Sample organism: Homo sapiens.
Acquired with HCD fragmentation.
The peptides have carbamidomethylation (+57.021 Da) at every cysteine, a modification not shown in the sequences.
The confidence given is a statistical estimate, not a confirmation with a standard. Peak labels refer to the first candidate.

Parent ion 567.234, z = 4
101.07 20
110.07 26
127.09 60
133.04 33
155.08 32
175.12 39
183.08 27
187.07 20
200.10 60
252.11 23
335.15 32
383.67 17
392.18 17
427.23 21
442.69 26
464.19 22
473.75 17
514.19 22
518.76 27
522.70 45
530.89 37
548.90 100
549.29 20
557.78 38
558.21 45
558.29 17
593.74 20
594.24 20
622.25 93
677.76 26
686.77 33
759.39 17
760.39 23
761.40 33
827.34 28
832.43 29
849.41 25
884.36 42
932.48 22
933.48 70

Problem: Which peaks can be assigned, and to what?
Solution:
175.12 y1 +R
335.15 y2 +C
464.19 y3 +E
827.34 y6 +PHE
884.36 y7 +G
442.69 y7++
522.70 y8++ +C
593.74 y10++ +AA
622.25 y11++ +G
686.77 y12++ +E
155.08 b2 +GP
383.67 b8++
514.19 y8-NH3++
677.76 y12-H2O++
127.09 a2
187.07 EG internal
200.10 GAA internal
252.11 GGH internal
101.07 Imm-Q
110.07 Imm-H
133.04 Imm-C(cam)
594.24 y10++ 13C

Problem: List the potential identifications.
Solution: GPGGHVTCQEGAACGPHEECR
Probability correct: 99%

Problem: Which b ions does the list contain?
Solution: b2 and b8.